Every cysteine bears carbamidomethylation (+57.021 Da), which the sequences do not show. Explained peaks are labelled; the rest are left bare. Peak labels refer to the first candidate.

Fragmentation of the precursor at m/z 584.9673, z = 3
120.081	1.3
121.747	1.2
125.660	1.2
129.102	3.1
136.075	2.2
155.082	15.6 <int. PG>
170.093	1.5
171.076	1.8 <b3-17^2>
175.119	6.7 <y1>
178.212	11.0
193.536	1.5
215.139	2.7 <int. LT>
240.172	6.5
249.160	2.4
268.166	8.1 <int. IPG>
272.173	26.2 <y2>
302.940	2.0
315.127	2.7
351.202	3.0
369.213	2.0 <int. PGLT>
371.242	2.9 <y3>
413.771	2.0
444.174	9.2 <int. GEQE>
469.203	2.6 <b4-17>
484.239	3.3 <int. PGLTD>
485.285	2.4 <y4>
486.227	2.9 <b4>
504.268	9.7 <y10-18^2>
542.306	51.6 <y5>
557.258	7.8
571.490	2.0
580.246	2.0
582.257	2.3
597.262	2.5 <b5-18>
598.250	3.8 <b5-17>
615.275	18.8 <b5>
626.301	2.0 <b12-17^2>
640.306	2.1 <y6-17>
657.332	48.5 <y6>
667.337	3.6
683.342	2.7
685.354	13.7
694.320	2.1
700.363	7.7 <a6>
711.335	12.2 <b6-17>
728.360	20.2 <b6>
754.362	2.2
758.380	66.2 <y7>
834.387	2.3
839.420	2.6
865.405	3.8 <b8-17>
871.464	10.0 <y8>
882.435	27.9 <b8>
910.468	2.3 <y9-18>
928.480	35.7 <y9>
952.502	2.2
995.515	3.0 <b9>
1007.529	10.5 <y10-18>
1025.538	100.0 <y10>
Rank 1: (+43.01)-KGEQEIPGLTDGNVPR
Chance of being right: 85%
Mass error: -0.1 ppm | Share of listed intensity explained: 86% | Cleavages seen: 12 of 15

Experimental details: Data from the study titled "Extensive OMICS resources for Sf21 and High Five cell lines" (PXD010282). The study's record names Spodoptera frugiperda and Trichoplusia ni. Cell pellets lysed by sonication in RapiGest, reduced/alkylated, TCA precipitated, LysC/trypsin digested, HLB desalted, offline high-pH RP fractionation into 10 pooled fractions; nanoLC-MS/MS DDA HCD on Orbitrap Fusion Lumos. Experimental condition: strain: High Five; material: cells; extract: tryptic peptides, high pH reversed-phase prefractionated; method: MaxQuant Andromeda peak list, HCD FTMS. The protease here was trypsin. These are deconvoluted peaks, so an ion of higher charge, the precursor included, can appear at its 1+ m/z.